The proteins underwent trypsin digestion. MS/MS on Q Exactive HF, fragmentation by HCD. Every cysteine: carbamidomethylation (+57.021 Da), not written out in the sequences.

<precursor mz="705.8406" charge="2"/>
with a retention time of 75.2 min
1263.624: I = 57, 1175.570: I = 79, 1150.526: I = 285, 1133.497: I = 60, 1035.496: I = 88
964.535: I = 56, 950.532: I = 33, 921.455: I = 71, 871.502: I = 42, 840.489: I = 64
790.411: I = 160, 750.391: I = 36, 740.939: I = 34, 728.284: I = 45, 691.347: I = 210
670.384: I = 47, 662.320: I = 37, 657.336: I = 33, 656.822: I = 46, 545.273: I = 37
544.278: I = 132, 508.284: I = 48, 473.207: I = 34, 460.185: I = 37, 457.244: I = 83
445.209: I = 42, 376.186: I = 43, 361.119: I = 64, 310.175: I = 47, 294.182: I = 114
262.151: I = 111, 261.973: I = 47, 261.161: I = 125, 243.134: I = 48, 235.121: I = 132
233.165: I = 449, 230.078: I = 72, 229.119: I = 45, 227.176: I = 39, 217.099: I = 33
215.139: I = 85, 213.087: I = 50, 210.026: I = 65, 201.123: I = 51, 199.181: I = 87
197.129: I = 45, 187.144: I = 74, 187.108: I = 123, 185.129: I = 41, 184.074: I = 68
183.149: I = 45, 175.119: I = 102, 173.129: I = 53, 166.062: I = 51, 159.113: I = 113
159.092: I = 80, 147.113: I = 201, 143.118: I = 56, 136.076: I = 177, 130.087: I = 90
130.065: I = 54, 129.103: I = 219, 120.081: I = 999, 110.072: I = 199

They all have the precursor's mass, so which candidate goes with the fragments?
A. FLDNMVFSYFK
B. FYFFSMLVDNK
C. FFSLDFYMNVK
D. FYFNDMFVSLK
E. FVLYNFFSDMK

FLDNMVFSYFK (A). The b and y ion matches total 11 for A, 6 for B, 2 for C, 2 for D and 2 for E.

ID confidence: 99%
Fragment ions: [(120.081, "immonium F"), (233.165, "a2"), (1150.526, "y9"), (129.103, "y1-H2O"), (691.347, "y5"), (147.113, "y1"), (136.076, "immonium Y"), (790.411, "y6"), (544.278, "y4"), (261.161, "b2"), (294.182, "y2"), (130.087, "y1-NH3"), (1035.496, "y8"), (457.244, "y3"), (230.078, "int(DN)"), (921.455, "y7"), (361.119, "int(DNM)"), (1133.497, "y9-NH3"), (201.123, "int(LD-CO)"), (229.119, "int(LD)"), (376.186, "b3"), (460.185, "int(DNMV)"), (473.207, "b4-NH3")]